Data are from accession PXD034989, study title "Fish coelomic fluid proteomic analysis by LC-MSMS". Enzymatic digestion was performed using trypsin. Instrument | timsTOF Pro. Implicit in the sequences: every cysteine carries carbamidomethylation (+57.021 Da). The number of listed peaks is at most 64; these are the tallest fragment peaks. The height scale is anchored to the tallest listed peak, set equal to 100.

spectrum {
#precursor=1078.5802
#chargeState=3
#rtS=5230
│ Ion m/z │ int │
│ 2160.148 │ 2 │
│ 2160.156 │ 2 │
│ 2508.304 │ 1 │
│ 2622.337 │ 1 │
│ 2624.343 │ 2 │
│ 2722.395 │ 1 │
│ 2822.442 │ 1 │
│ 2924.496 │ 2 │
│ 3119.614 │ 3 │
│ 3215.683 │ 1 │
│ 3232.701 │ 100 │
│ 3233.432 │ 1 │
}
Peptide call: IPVTTVNGFLFIETDKPLYTPEQEVQVR
Confidence: 45%
Not ruled out: IPVTTVNGFLFIQTDKPLYTPEQEVQVR at M+1 - 15%
Another sequence also explains some of the peaks.
Annotated peaks for the first candidate:
  2722.395 y23
  2924.496 y25